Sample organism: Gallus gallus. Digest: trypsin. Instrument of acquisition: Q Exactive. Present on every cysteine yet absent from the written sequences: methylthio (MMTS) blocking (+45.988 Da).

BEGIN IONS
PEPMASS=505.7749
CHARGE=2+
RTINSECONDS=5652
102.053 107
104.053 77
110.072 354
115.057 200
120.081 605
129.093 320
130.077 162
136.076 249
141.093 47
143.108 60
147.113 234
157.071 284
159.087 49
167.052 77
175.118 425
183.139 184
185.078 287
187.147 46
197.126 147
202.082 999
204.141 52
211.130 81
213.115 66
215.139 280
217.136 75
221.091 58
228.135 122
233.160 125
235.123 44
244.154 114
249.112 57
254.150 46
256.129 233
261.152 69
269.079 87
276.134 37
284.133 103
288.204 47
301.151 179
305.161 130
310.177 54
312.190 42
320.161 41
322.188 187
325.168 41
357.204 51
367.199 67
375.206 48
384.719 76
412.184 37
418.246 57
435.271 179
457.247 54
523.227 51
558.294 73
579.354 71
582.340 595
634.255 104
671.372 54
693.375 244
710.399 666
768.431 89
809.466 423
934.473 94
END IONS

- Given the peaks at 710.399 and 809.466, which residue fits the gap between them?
  Gap: 99.067 | Match: valine (V) | Residue mass: 99.068

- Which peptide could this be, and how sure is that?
  SNVQFLFR
Est. probability: 99%

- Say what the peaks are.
  y1 (175.118), y2 (322.188), y3 (435.271), y4 (582.340), y5 (710.399), y6 (809.466), b2 (202.082), b3 (301.151), y2-17 (305.161), y3-17 (418.246), y5-17 (693.375), b4-17 (412.184), VQ internal (228.135), QF internal (276.134), VQF internal (375.206), F immonium (120.081)

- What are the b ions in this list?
  b2 and b3.

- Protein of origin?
  Retinoic acid receptor responder protein 2 (A0A0K0PUH6), residues 38 to 45 (shared; other genes: 1).

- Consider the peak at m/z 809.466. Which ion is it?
  At m/z 809.466 the ion is y6, which denotes the last 6 residues (VQFLFR), charge 1+.